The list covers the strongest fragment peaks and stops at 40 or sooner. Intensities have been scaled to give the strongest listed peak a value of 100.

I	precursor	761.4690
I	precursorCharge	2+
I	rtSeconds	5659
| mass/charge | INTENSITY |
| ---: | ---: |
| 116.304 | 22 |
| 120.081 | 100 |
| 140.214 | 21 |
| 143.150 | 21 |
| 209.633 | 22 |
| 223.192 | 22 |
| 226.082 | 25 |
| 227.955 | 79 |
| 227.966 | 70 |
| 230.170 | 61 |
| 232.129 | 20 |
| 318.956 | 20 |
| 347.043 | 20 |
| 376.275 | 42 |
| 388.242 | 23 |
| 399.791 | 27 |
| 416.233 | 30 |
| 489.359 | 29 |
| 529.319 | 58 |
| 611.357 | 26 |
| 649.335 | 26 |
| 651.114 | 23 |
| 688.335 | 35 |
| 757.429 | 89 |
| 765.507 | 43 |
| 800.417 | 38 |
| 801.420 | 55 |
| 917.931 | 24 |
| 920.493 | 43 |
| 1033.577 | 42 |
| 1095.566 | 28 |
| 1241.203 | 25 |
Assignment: (tmt)-DALLDYLIK(tmt)
Reliability: near certain
Lower-ranked matches: none close
PTMs: a TMT 6/10/11-plex tag on the N-terminus and a TMT 6/10/11-plex tag on K9
Calculated monoisotopic mass: 1520.9220 Da
Intensity explained: 38%
Cleavages seen: 6 of 8
Protein: Innexin inx1 (ogre, P27716)
Protein positions: 160-168
Species: Drosophila melanogaster
Residues the ladder does not order: D1-A2, L4-D5
Peak labels:
mz,ion
376.28,y1
489.36,y2
765.51,y4
416.23,b2
529.32,b3
757.43,b5
920.49,b6
1033.58,b7
388.24,a2
230.17,cleaved tag

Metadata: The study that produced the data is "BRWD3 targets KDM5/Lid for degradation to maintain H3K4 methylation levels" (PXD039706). The sample originates from Drosophila melanogaster. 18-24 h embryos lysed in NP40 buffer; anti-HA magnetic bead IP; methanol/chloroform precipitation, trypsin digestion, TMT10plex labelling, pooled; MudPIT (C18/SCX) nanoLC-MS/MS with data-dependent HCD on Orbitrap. The enzyme used for digestion was trypsin. Instrument and fragmentation method: Orbitrap Fusion, HCD.